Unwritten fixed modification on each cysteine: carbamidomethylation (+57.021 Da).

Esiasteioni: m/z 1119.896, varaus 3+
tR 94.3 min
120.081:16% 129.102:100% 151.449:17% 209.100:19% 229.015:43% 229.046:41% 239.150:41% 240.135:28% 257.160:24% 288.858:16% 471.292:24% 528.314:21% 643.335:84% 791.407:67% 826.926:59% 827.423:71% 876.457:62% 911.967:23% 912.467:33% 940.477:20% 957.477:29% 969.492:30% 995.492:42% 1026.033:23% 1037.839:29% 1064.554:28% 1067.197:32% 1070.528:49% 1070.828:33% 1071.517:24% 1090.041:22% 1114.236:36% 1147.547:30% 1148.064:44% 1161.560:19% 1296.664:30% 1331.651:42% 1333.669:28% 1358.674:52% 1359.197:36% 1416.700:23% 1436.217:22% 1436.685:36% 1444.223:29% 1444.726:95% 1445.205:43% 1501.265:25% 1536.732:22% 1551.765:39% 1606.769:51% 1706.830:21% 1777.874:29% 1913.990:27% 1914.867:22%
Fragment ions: 1064.554 is y10 | 1606.769 is y15 | 957.477 is y18++ +HAV | 1444.223 is y28++ | 257.160 is b2 +KQ | 471.292 is b4 +TI | 528.314 is b5 +G | 643.335 is b6 +N(deam) | 1161.560 is b11 | 1331.651 is b13 +GL | 1444.726 is b14 +I | 791.407 is b15++ +H | 826.926 is b16++ +A | 876.457 is b17++ +V | 911.967 is b18++ +A | 1026.033 is b20++ +NN | 1090.041 is b21++ +Q | 1147.547 is b22++ +D | 1296.664 is b25++ +KLG | 239.150 is b2-H2O | 240.135 is b2-NH3 | 1114.236 is precursor-NH3+++ | 120.081 is F immonium | 827.423 is b16++ iso1 | 912.467 is b18++ iso1
What it could be:
1. KQTIGN(deam)SCGTIGLIHAVANNQDKLGFEDGSVL | 85%
Modifications: deamidation on N6
Chemical formula: C143H233N41O50S
Matched intensity: 51%
Protein: Ubiquitin carboxyl-terminal hydrolase isozyme L1 (UCHL1, P09936)
Species: Homo sapiens
Precursor neutral mass: 3356.666 Da

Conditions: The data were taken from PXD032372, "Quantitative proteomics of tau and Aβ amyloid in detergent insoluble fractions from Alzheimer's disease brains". The sample was prepared from Homo sapiens. Experimental condition: material: frontal cortex; clinical group: Alzheimer's disease. Proteolysis was carried out with Lys-N. MS2 spectra: HCD, acquired on Orbitrap Eclipse.